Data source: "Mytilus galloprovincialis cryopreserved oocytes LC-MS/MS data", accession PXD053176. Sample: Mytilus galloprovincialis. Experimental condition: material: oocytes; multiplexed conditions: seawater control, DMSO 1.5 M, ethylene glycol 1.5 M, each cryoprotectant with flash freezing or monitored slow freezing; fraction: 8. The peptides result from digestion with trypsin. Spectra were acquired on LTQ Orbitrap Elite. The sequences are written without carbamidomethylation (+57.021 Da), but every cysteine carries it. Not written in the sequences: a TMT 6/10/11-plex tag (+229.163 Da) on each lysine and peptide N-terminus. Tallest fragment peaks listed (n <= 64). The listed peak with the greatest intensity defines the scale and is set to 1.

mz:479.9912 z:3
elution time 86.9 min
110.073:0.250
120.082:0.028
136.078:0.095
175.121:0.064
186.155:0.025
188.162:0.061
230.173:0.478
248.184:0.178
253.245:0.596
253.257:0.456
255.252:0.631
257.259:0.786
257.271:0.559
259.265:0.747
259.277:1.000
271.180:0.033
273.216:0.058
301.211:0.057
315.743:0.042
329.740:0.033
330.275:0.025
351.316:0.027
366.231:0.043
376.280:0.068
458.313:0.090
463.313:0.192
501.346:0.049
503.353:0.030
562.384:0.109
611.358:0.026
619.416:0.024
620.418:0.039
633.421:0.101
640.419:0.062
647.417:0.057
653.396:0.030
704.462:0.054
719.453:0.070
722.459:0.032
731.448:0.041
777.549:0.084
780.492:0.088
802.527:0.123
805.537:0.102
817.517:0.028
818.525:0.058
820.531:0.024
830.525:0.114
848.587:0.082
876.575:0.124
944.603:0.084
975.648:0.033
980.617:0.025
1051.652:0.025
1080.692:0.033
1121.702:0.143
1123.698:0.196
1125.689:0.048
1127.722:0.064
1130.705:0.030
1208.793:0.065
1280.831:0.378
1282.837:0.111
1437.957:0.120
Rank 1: AKFAVSK (0.90)
Chemical formula: C59[13C]12H119N12[15N]3O15; Mass error: +13.5 ppm; Source protein: Vitellogenin (MGAL_10B083961, A0A8B6F3S5); Observed mass: 1436.952 Da; Order not shown by the fragments: none
Annotation:
110.073:0.250 "n/a"
120.082:0.028 "immonium F"
136.078:0.095 "n/a"
175.121:0.064 "n/a"
186.155:0.025 "n/a"
188.162:0.061 "n/a"
230.173:0.478 "intact tag"
248.184:0.178 "n/a"
253.245:0.596 "n/a"
253.257:0.456 "n/a"
255.252:0.631 "n/a"
257.259:0.786 "n/a"
257.271:0.559 "n/a"
259.265:0.747 "n/a"
259.277:1.000 "n/a"
271.180:0.033 "n/a"
273.216:0.058 "a1"
301.211:0.057 "b1"
315.743:0.042 "n/a"
329.740:0.033 "b2(2+)"
330.275:0.025 "n/a"
351.316:0.027 "n/a"
366.231:0.043 "n/a"
376.280:0.068 "y1"
458.313:0.090 "n/a"
463.313:0.192 "y2"
501.346:0.049 "n/a"
503.353:0.030 "n/a"
562.384:0.109 "y3"
611.358:0.026 "n/a"
619.416:0.024 "n/a"
620.418:0.039 "n/a"
633.421:0.101 "y4"
640.419:0.062 "n/a"
647.417:0.057 "n/a"
653.396:0.030 "n/a"
704.462:0.054 "n/a"
719.453:0.070 "n/a"
722.459:0.032 "n/a"
731.448:0.041 "n/a"
777.549:0.084 "a3"
780.492:0.088 "y5"
802.527:0.123 "n/a"
805.537:0.102 "b3"
817.517:0.028 "n/a"
818.525:0.058 "n/a"
820.531:0.024 "n/a"
830.525:0.114 "n/a"
848.587:0.082 "a4"
876.575:0.124 "b4"
944.603:0.084 "n/a"
975.648:0.033 "b5"
980.617:0.025 "n/a"
1051.652:0.025 "n/a"
1080.692:0.033 "n/a"
1121.702:0.143 "n/a"
1123.698:0.196 "n/a"
1125.689:0.048 "n/a"
1127.722:0.064 "n/a"
1130.705:0.030 "n/a"
1208.793:0.065 "n/a"
1280.831:0.378 "n/a"
1282.837:0.111 "n/a"
1437.957:0.120 "parent"